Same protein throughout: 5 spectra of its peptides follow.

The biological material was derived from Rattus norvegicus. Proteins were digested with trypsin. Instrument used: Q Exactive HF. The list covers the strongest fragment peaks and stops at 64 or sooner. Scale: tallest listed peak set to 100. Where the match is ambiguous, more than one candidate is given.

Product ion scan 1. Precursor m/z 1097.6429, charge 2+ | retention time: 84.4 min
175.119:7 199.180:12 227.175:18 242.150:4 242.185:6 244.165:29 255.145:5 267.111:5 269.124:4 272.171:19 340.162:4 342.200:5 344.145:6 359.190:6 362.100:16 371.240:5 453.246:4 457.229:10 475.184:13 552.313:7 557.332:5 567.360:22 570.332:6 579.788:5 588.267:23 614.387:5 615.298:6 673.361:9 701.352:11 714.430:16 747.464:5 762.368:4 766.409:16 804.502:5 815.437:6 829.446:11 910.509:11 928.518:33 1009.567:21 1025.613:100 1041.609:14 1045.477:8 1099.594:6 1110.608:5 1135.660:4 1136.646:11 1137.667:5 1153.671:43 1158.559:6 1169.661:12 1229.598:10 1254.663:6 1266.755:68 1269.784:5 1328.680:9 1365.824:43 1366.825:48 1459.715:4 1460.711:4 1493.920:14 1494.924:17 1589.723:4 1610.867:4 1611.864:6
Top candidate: LLMDDLKVLQPTIFPVVPR (90%)
Annotation:
mz,ion
175.119,y1
199.180,a2
227.175,b2
242.150,int(LQ)
242.185,int(LK)
255.145,y2-NH3
272.171,y2
344.145,int(DDL)
362.100,int(MDD)
371.240,y3
475.184,int(LMDD)
567.360,y5
588.267,b5
673.361,a6
701.352,b6
714.430,y6
747.464,y13++
829.446,b7
910.509,b8-H2O
928.518,b8
1025.613,y9
1041.609,b9
1135.660,y10-H2O
1136.646,y10-NH3
1153.671,y10
1169.661,b10
1266.755,y11
1365.824,y12
1366.825,y12 iso1
1493.920,y13
1494.924,y13 iso1

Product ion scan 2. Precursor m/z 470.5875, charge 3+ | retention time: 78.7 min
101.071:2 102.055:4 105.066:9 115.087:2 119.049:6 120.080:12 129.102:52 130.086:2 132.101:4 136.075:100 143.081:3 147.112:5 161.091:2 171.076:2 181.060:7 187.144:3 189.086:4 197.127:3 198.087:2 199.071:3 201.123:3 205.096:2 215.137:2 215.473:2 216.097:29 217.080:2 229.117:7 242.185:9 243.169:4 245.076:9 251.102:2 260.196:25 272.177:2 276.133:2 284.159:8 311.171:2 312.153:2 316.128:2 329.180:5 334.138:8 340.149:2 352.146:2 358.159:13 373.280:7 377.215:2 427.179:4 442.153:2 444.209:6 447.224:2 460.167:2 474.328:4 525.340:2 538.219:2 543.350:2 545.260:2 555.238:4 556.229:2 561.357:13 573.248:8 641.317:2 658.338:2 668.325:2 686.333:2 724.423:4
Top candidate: SQIDELYSTIKI (99%)
Annotation:
mz,ion
101.071,Imm-Q
102.055,Imm-E
132.101,y1
136.075,Imm-Y
161.091,int(ST-CO)
171.076,int(ST-H2O)
187.144,y3++
189.086,int(ST)
197.127,int(TI-H2O)
198.087,b2-H2O
199.071,b2-NH3
201.123,int(ID-CO)
215.137,int(TI)
216.097,b2
217.080,int(DE-CO)
229.117,int(ID)
242.185,y2-H2O
243.169,y2-NH3
245.076,int(DE)
251.102,int(YS)
260.196,y2
272.177,y5-H2O++
311.171,b3-H2O
312.153,b3-NH3
329.180,b3
340.149,int(IDE-H2O)
358.159,int(IDE)
373.280,y3
427.179,b4-NH3
444.209,b4
474.328,y4
543.350,y5-H2O
555.238,b5-H2O
561.357,y5
573.248,b5
658.338,a6
668.325,b6-H2O
686.333,b6
724.423,y6

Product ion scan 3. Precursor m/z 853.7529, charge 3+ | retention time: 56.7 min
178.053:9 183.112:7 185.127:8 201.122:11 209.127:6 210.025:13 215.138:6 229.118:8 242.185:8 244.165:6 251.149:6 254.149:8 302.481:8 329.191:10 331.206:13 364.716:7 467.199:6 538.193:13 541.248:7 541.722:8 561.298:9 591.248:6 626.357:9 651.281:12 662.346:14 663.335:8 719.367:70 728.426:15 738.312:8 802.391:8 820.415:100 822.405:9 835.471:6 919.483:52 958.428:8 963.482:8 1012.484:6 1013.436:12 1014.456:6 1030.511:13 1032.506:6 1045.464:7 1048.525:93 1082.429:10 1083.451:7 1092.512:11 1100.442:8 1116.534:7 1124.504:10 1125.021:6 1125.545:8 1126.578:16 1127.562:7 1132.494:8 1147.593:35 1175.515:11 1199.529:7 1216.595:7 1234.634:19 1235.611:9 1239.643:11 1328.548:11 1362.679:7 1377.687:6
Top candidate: ALKPPC[Nethylmaleimide]DLSM[Oxidation]QSVEVTGTTEGVR (99%)
Annotation:
mz,ion
183.112,int(LS-H2O)
185.127,b2
201.122,int(LS)
229.118,int(DL)
242.185,int(LK)
331.206,y3
538.193,int(PPC[Nethylmaleimide]D)
561.298,y5
651.281,int(PPC[Nethylmaleimide]DL)
662.346,y6
719.367,y7
738.312,int(PPC[Nethylmaleimide]DLS)
820.415,y8
919.483,y9
1030.511,y10-H2O
1048.525,y10
1147.593,y11
1234.634,y12
1362.679,y13

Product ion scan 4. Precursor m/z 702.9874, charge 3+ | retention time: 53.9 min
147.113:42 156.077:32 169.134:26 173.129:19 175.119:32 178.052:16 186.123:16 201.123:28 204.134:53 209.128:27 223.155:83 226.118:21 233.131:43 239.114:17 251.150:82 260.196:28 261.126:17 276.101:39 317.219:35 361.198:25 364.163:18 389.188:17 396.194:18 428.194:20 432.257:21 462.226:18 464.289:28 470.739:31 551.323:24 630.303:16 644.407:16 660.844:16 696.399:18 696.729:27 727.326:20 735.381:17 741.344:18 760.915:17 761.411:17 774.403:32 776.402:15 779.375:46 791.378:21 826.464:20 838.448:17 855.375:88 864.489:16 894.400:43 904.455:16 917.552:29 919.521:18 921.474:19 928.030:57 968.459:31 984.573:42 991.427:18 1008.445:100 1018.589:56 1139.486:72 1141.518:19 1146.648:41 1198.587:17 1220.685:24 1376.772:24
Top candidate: GAM[Oxidation]VTHQNIMNDC[Nethylmaleimide]SGFIK (99%)
Annotation:
mz,ion
147.113,y1
204.134,y3++
260.196,y2
276.101,b3
428.194,b8++
464.289,y4
551.323,y5
741.344,b7
779.375,y6
791.378,b8-CH4SO
855.375,b8
894.400,y7
968.459,b9
991.427,y8-NH3
1008.445,y8
1139.486,y9

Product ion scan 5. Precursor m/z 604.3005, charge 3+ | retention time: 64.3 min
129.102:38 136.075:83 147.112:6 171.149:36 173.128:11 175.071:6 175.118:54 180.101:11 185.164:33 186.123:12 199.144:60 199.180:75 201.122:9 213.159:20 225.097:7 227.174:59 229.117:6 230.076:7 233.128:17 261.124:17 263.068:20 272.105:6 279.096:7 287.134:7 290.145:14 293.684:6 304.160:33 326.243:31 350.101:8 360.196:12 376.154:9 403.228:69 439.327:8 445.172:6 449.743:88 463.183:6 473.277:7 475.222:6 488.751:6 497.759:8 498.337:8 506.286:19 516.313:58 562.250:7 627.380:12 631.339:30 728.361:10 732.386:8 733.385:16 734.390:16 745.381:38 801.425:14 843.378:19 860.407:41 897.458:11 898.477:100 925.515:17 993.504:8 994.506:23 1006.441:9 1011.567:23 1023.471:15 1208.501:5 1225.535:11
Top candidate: IIVIM[Oxidation]DSYDNDLVER (99%)
Annotation:
mz,ion
136.075,Imm-Y
175.118,y1
185.164,int(IV-CO)
199.180,a2
201.122,int(DL-CO)
213.159,int(IV)
227.174,b2
229.117,int(DL)
230.076,int(DN)
261.124,int(IM[Oxidation])
263.068,int(M[Oxidation]D)
279.096,int(YD)
287.134,y2-NH3
304.160,y2
326.243,b3
350.101,int(M[Oxidation]DS)
360.196,int(VIM[Oxidation])
376.154,int(IM[Oxidation]D)
403.228,y3
439.327,b4
463.183,int(IM[Oxidation]DS)
473.277,int(IVIM[Oxidation])
475.222,int(VIM[Oxidation]D)
516.313,y4
631.339,y5
728.361,y6-NH3
745.381,y6
843.378,y7-NH3
860.407,y7
1006.441,y8-NH3
1023.471,y8
1208.501,y10-NH3
1225.535,y10

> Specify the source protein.
Long-chain-fatty-acid--CoA ligase 1 (Acsl1, P18163).

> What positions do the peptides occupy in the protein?
ALKPPCDLSMQSVEVTGTTEGVR (50-72), IIVIMDSYDNDLVER (224-238), GAMVTHQNIMNDCSGFIK (286-303), LLMDDLKVLQPTIFPVVPR (351-369), SQIDELYSTIKI (688-699).

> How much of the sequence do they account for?
87 of its 699 residues (12%).